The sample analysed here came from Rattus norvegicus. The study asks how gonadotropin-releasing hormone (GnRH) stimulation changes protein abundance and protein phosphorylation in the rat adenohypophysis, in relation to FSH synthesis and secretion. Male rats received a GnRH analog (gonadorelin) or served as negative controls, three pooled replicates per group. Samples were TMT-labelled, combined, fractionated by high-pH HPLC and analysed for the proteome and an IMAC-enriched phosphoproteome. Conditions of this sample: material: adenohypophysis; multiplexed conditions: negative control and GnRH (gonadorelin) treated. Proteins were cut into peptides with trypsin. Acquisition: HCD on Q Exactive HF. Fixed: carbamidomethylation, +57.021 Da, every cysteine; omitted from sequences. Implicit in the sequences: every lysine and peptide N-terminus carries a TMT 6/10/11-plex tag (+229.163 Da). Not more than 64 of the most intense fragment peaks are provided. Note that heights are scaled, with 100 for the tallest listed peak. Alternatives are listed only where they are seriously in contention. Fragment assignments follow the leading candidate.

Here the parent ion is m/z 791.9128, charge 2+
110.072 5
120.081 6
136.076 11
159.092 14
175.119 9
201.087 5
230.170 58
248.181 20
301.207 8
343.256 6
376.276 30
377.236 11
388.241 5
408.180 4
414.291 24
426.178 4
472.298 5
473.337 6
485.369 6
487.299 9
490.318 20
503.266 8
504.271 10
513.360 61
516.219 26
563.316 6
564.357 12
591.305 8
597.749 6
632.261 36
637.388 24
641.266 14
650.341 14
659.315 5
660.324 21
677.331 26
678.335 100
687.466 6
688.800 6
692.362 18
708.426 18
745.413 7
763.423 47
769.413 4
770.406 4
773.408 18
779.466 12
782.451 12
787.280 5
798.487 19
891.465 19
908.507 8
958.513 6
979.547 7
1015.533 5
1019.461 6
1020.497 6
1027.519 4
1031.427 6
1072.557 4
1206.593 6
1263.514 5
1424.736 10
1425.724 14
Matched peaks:
y1 376.28
y3 564.36
y6 891.47
y7 1020.50
y8 1206.59
b1 377.24
b2 563.32
b3 692.36
b6 1019.46
Imm-F 120.08
Imm-W 159.09
intact tag 230.17
Candidates, best first:
- FWEPDDSTK, good, 90%
PTMs: only the fixed ones
Mass error: +1.9 ppm
Matched intensity: 21%
Cleavages seen: 5 of 8
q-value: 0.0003
Protein match: Pumilio RNA-binding family member 2 (Pum2, A0A0G2K8F9)
Location: 24-32
Taxon: Rattus norvegicus
Measured neutral mass: 1581.811 Da
Order not fixed by the main ion series: P4-D6, S7-T8